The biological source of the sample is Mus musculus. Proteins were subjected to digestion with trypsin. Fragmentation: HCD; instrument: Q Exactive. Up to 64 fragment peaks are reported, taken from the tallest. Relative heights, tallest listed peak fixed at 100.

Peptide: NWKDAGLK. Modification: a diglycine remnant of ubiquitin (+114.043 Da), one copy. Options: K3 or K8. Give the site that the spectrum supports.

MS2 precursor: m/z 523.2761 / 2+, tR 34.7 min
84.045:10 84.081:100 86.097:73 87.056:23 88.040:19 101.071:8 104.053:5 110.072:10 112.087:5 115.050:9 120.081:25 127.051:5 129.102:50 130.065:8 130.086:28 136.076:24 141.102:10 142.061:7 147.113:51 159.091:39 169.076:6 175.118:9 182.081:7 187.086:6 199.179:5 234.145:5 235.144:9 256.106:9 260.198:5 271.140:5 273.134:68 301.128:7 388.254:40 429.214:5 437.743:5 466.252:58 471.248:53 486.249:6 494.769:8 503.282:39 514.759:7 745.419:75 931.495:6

The ion evidence from y1 at 147.113, y4 at 388.254 and y5 at 503.282 matches a modified K3 and not a modification on K8. The site is K3: NWK(gg)DAGLK.

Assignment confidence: confident
Peak identities:
- 84.081: K-17 immonium
- 86.097: L/I immonium
- 87.056: a1
- 88.040: D immonium
- 129.102: y1-18
- 130.086: y1-17
- 147.113: y1
- 159.091: W immonium
- 260.198: y2
- 273.134: a2
- 301.128: b2
- 388.254: y4
- 466.252: y7^2
- 486.249: y5-17
- 503.282: y5
- 514.759: precursor-17^2
- 745.419: y6
- 931.495: y7